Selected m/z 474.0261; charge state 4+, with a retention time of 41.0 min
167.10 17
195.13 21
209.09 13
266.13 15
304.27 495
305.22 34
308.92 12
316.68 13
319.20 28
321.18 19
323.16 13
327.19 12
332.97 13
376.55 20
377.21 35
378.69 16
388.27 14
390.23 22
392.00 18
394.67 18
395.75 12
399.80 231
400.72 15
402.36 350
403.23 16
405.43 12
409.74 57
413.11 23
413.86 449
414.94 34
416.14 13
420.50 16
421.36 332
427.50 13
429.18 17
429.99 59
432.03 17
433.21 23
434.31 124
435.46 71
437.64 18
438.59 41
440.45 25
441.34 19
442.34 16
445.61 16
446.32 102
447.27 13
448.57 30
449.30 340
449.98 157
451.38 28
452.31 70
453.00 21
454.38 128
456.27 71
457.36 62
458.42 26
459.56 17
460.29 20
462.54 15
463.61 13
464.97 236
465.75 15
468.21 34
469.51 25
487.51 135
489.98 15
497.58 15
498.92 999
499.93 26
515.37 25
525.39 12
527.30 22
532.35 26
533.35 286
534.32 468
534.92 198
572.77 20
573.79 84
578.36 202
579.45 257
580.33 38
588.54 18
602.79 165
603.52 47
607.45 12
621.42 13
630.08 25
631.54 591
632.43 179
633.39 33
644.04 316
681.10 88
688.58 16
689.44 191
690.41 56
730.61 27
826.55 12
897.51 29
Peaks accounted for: 498.92 = y_5^2, 631.54 = y_8^2, 304.27 = y_2^2, 534.32 = y_6^2, 413.86 = b_5^2, 402.36 = y_7^3, 449.30 = b_6^2, 421.36 = y_8^3, 644.04 = b_9^2, 533.35 = b_2, 579.45 = b_8^2, 689.44 = b_4, 602.79 = y_7^2, 487.51 = y_10^3, 454.38 = y_9^3, 434.31 = b_1, 681.10 = y_9^2, 573.79 = b_10^3, 690.41 = b_4 M+1, 897.51 = b_6, 730.61 = y_10^2, 515.37 = b_2-18
Best hit: [TMTpro]-EVVGHAPYEK[TMTpro]R
Estimated confidence: secure, 99%
Share of listed intensity explained: 66%
Cleavages seen: 9 of 10
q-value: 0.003
Protein: Large ribosomal subunit protein eL36 (RpL36, P49630)
Residues: 56-66
Protein's organism: Drosophila melanogaster
Measured neutral mass: 1892.075 Da

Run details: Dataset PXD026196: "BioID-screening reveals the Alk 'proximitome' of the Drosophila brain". In terms of species, the sample is from Drosophila melanogaster. The sample: material: larval brain; extract: streptavidin pull-down of biotinylated proteins. The peptides result from digestion with trypsin. MS2 spectra: CID, acquired on Orbitrap Fusion Lumos. MS2 resolution: low (0.5 m/z tolerance).